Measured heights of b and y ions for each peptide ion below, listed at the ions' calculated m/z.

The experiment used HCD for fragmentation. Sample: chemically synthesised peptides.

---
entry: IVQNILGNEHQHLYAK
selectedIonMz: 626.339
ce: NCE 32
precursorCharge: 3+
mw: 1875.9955
ms2:
  147.113: 23.0  # y1
  213.160: 52.0  # b2
  218.150: 35.0  # y2
  341.218: 22.0  # b3
  381.213: 44.0  # y3
  448.741: 7.0  # y7²⁺
  455.261: 15.0  # b4
  494.297: 20.0  # y4
  513.262: 4.0  # y8²⁺
  568.345: 8.0  # b5
  570.283: 10.0  # y9²⁺
  598.794: 79.0  # y10²⁺
  631.356: 24.0  # y5
  655.336: 100.0  # y11²⁺
  692.360: 2.0  # b12²⁺
  711.878: 31.0  # y12²⁺
  759.415: 13.0  # y6
  768.900: 52.0  # y13²⁺
  832.929: 34.0  # y14²⁺
  882.463: 21.0  # y15²⁺
  896.474: 18.0  # y7
  1025.516: 8.0  # y8
  1139.559: 6.0  # y9
  1196.581: 38.0  # y10
  1309.665: 22.0  # y11
  1422.749: 3.0  # y12
  1536.792: 2.0  # y13

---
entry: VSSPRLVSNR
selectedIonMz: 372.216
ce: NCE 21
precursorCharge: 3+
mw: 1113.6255
ms2:
  187.108: 4.0  # b2
  372.727: 2.0  # y6²⁺
  376.194: 2.0  # y3
  421.254: 8.0  # y7²⁺
  464.770: 42.0  # y8²⁺
  508.286: 100.0  # y9²⁺

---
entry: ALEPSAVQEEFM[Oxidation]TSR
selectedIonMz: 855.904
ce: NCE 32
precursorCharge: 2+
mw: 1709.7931
ms2:
  175.119: 12.0  # y1
  185.128: 100.0  # b2
  262.151: 15.0  # y2
  314.171: 16.0  # b3
  363.199: 19.0  # y3
  498.256: 2.0  # b5
  510.234: 15.0  # y4
  522.227: 4.0  # y8²⁺
  569.293: 9.0  # b6
  571.761: 3.0  # y9²⁺
  657.302: 27.0  # y5
  699.322: 99.0  # y12²⁺
  763.843: 2.0  # y13²⁺
  786.345: 31.0  # y6
  796.420: 1.0  # b8
  915.388: 49.0  # y7
  1043.446: 83.0  # y8
  1142.515: 36.0  # y9
  1213.552: 21.0  # y10
  1300.584: 20.0  # y11
  1397.637: 48.0  # y12
  1526.679: 2.0  # y13

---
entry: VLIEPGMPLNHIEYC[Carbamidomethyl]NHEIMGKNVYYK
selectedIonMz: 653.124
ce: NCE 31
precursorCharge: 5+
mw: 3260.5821
ms2:
  147.113: 13.8  # y1
  213.160: 100.0  # b2
  310.176: 21.8  # y2
  326.244: 17.2  # b3
  455.286: 8.0  # b4
  473.239: 14.9  # y3
  558.299: 3.4  # y9²⁺
  572.308: 5.7  # y4
  609.361: 2.3  # b6
  622.821: 4.6  # y10²⁺
  686.351: 10.3  # y5
  691.350: 6.9  # y11²⁺
  733.343: 8.0  # y17³⁺
  748.372: 5.7  # y12²⁺
  771.358: 9.2  # y18³⁺
  809.052: 3.4  # y19³⁺
  828.387: 5.7  # y13²⁺
  841.403: 77.0  # y20³⁺
  871.467: 14.9  # y7
  885.083: 6.9  # y21³⁺
  904.091: 12.6  # y22³⁺
  909.919: 9.2  # y14²⁺
  936.442: 25.3  # y23³⁺
  974.440: 23.0  # y15²⁺
  1002.508: 14.9  # y8
  1030.982: 11.5  # y16²⁺
  1099.511: 6.9  # y17²⁺
  1115.592: 14.9  # y9
  1156.533: 3.4  # y18²⁺
  1244.634: 6.9  # y10
  1261.601: 5.7  # y20²⁺

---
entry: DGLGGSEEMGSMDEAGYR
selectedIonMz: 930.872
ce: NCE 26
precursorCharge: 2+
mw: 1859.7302
ms2:
  175.119: 7.0  # y1
  286.140: 8.0  # b3
  338.182: 4.0  # y2
  343.161: 6.0  # b4
  395.204: 19.0  # y3
  400.183: 8.0  # b5
  466.241: 15.0  # y4
  487.215: 9.0  # b6
  595.283: 15.0  # y5
  616.257: 9.0  # b7
  710.310: 21.0  # y6
  745.300: 19.0  # b8
  759.795: 6.0  # y14²⁺
  788.306: 22.0  # y15²⁺
  841.351: 19.0  # y7
  844.848: 14.0  # y16²⁺
  873.359: 4.0  # y17²⁺
  876.340: 17.0  # b9
  928.383: 28.0  # y8
  933.362: 5.0  # b10
  985.404: 100.0  # y9
  1020.394: 4.0  # b11
  1116.445: 56.0  # y10
  1151.434: 1.0  # b12
  1245.487: 36.0  # y11
  1374.530: 23.0  # y12
  1461.562: 10.0  # y13
  1518.583: 8.0  # y14
  1575.605: 11.0  # y15

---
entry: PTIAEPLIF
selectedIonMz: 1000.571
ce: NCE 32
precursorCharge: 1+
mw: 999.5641
ms2:
  199.108: 76.0  # b2
  279.170: 51.0  # y2
  312.192: 54.0  # b3
  383.229: 86.0  # b4
  489.307: 65.0  # y4
  512.271: 100.0  # b5
  609.324: 17.0  # b6
  722.408: 24.0  # b7

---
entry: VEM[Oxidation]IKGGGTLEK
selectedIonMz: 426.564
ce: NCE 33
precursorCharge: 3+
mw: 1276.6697
ms2:
  147.113: 63.0  # y1
  229.118: 22.0  # b2
  276.155: 29.0  # y2
  376.154: 11.0  # b3
  389.239: 12.0  # y3
  395.227: 22.0  # y8²⁺
  445.226: 1.0  # b9²⁺
  451.769: 9.0  # y9²⁺
  489.238: 5.0  # b4
  525.287: 35.0  # y10²⁺
  547.309: 7.0  # y5
  589.808: 42.0  # y11²⁺
  604.330: 11.0  # y6
  661.352: 100.0  # y7
  789.446: 40.0  # y8
  889.445: 3.0  # b9
  902.531: 14.0  # y9

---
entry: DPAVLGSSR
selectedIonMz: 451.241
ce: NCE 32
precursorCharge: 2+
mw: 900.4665
ms2:
  175.119: 5.0  # y1
  213.087: 29.0  # b2
  262.151: 2.0  # y2
  284.124: 77.0  # b3
  349.183: 4.0  # y3
  383.193: 15.0  # b4
  393.727: 5.0  # y8²⁺
  406.204: 55.0  # y4
  496.277: 3.0  # b5
  519.289: 100.0  # y5
  618.357: 47.0  # y6
  689.394: 37.0  # y7

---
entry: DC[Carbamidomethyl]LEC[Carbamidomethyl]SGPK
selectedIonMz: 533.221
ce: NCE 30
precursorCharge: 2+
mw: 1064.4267
ms2:
  147.113: 1.0  # y1
  244.166: 7.0  # y2
  276.065: 55.0  # b2
  301.187: 9.0  # y3
  388.219: 10.0  # y4
  389.149: 5.0  # b3
  395.692: 2.0  # y7²⁺
  475.707: 6.0  # y8²⁺
  518.192: 1.0  # b4
  548.250: 29.0  # y5
  677.292: 76.0  # y6
  790.376: 100.0  # y7